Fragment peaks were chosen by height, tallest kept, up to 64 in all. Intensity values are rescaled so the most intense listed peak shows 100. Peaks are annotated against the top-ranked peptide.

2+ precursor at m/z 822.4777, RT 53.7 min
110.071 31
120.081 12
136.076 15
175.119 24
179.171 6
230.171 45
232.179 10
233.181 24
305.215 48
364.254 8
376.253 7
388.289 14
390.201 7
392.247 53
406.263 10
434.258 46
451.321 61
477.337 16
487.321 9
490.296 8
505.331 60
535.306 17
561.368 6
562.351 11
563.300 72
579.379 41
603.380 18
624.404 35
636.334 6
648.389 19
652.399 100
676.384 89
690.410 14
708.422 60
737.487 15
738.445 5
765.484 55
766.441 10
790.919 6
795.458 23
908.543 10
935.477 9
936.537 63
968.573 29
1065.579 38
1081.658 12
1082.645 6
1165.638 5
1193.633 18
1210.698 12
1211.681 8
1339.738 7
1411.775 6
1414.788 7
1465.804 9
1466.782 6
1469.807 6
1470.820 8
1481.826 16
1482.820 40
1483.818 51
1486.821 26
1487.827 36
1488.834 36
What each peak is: 451.321 is y1 +K(+304.21); 579.379 is y2 +Q; 708.422 is y3 +E; 968.573 is y5 +FI; 1081.658 is y6 +L; 1210.698 is y7 +E; 434.258 is b1 +(+304.21)-E; 563.300 is b2 +E; 676.384 is b3 +L; 936.537 is b5 +FI; 1065.579 is b6 +E; 1193.633 is b7 +Q; 561.368 is y2-H2O; 562.351 is y2-NH3; 690.410 is y3-H2O; 406.263 is a1; 535.306 is a2; 648.389 is a3; 908.543 is a5; 1165.638 is a7; 390.201 is ELF internal; 120.081 is immonium F; 305.215 is whole tag
Assignment: (+304.21)-EELFIEQK(+304.21) (very strong, 99%)
Molecular formula: C63[13C]14H124N12[15N]4O22
Calculated mass: 1642.9427 Da
Error: -1.1 ppm
Matched intensity: 44%
Backbone bonds with an ion: 6 of 7
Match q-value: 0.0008
Species: Homo sapiens
Observed mass: 1642.941 Da

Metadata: Species of origin: Homo sapiens. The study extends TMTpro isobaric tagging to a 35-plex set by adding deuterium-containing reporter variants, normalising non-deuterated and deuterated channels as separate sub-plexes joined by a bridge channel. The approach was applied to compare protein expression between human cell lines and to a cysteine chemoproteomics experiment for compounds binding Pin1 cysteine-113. Experimental condition: material: cells. Digestion was done with trypsin. The data were collected using HCD fragmentation.